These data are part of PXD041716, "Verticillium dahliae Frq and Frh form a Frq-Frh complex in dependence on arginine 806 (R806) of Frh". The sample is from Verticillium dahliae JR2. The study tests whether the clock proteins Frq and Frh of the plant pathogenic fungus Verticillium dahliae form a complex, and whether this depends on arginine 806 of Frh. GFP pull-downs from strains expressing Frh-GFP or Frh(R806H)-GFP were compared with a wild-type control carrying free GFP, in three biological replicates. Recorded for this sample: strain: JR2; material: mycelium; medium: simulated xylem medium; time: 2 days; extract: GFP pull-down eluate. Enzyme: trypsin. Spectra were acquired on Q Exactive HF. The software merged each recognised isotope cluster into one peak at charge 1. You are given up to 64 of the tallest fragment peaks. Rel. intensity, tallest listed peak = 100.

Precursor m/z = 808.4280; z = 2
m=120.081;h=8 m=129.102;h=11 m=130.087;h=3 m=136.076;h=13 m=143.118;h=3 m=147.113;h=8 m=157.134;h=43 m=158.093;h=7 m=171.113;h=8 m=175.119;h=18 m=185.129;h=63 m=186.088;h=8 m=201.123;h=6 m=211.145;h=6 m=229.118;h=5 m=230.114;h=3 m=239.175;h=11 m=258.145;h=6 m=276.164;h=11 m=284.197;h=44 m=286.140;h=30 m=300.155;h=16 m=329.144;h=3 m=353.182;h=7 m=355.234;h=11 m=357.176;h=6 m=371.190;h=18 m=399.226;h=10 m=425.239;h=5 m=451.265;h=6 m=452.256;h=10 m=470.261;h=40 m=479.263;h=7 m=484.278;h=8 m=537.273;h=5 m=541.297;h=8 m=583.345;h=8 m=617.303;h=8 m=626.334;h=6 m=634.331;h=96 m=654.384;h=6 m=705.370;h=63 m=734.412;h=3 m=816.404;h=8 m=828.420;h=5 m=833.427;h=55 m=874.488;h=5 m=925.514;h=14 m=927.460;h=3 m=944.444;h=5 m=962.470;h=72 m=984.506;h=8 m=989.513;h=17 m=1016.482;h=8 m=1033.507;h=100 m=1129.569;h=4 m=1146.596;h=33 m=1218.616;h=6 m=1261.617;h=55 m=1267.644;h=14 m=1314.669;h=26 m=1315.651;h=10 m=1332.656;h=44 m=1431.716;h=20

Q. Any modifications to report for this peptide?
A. Modifications to report: none.

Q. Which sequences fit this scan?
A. AIVADLAEQAPNFTR [99%]

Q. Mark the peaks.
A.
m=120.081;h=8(Imm-F) m=129.102;h=11(unassigned) m=130.087;h=3(unassigned) m=136.076;h=13(unassigned) m=143.118;h=3(int. VA-28) m=147.113;h=8(unassigned) m=157.134;h=43(a2) m=158.093;h=7(y1-17) m=171.113;h=8(int. VA) m=175.119;h=18(y1) m=185.129;h=63(b2) m=186.088;h=8(unassigned) m=201.123;h=6(int. DL-28) m=211.145;h=6(unassigned) m=229.118;h=5(int. DL) m=230.114;h=3(unassigned) m=239.175;h=11(unassigned) m=258.145;h=6(unassigned) m=276.164;h=11(y2) m=284.197;h=44(b3) m=286.140;h=30(int. VAD) m=300.155;h=16(int. ADL) m=329.144;h=3(int. AEQ) m=353.182;h=7(unassigned) m=355.234;h=11(b4) m=357.176;h=6(unassigned) m=371.190;h=18(int. ADLA) m=399.226;h=10(int. IVAD) m=425.239;h=5(unassigned) m=451.265;h=6(unassigned) m=452.256;h=10(unassigned) m=470.261;h=40(b5) m=479.263;h=7(unassigned) m=484.278;h=8(unassigned) m=537.273;h=5(y4) m=541.297;h=8(unassigned) m=583.345;h=8(b6) m=617.303;h=8(y5-17) m=626.334;h=6(unassigned) m=634.331;h=96(y5) m=654.384;h=6(b7) m=705.370;h=63(y6) m=734.412;h=3(unassigned) m=816.404;h=8(y7-17) m=828.420;h=5(unassigned) m=833.427;h=55(y7) m=874.488;h=5(unassigned) m=925.514;h=14(unassigned) m=927.460;h=3(unassigned) m=944.444;h=5(unassigned) m=962.470;h=72(y8) m=984.506;h=8(unassigned) m=989.513;h=17(unassigned) m=1016.482;h=8(y9-17) m=1033.507;h=100(y9) m=1129.569;h=4(y10-17) m=1146.596;h=33(y10) m=1218.616;h=6(unassigned) m=1261.617;h=55(y11) m=1267.644;h=14(unassigned) m=1314.669;h=26(unassigned) m=1315.651;h=10(unassigned) m=1332.656;h=44(y12) m=1431.716;h=20(y13)